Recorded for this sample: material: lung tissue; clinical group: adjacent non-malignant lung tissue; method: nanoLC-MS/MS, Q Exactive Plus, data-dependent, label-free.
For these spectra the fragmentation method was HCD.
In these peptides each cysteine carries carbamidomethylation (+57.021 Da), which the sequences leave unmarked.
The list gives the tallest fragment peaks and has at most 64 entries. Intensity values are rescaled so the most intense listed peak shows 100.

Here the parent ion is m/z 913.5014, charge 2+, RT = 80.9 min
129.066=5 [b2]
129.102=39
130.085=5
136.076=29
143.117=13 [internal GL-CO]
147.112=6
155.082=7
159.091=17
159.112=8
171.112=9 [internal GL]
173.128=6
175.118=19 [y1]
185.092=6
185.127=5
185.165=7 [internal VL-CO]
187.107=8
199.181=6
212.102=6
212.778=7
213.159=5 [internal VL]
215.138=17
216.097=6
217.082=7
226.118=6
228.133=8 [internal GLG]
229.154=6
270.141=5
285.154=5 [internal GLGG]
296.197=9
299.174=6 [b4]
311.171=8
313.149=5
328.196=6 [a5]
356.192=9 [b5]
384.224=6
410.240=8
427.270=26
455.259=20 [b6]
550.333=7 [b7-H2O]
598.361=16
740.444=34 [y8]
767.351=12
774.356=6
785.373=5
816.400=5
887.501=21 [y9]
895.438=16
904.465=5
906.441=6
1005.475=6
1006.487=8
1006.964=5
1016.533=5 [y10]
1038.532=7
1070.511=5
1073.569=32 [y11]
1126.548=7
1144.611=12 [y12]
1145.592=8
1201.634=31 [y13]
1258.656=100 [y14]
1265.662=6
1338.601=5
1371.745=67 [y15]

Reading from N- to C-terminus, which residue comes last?
The residue is arginine (R).

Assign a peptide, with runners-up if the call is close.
{"AGLGGVLGGAGQ[Deamidated]FPLGGVAAR": 0.99}

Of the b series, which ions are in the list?
b2, b4, b5 and b6.

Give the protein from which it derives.
Elastin (ELN, P15502), residues 742 to 762.

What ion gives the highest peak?
The annotation at m/z 1258.656 is y14, which stands for the last 14 residues (GGAGQFPLGGVAAR), charge 1+.

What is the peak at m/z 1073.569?
m/z 1073.569 represents y11, namely the last 11 residues (GQFPLGGVAAR), charge 1+.